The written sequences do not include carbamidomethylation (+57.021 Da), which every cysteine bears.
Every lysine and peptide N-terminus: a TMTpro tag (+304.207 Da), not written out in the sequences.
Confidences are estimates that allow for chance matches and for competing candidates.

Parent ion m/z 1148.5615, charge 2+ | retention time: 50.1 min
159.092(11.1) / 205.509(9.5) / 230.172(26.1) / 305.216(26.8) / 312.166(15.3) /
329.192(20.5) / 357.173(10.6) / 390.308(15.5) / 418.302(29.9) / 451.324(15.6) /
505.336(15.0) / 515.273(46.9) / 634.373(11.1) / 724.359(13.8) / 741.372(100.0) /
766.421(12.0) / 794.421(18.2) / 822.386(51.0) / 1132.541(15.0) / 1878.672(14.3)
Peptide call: LSECLQEVYEPEWPGR
P(correct): 0.90
Other possibilities: none found
PTMs: only the fixed ones | Chemical formula: C96[13C]7H155N23[15N]2O32S | Calculated monoisotopic mass: 2295.1166 Da | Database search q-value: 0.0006
What each peak is:
- y3, 329.192
- y4, 515.273
- y6, 741.372
- y9, 1132.541
- b1, 418.302
- b2, 505.336
- b3, 634.373
- y3-NH3, 312.166
- a1, 390.308
- immonium W, 159.092
- whole tag, 305.216

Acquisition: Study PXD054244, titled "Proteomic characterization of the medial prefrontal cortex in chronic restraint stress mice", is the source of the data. Sample species: Mus musculus. Proteolysis: trypsin. Spectrometer: Orbitrap Fusion Lumos.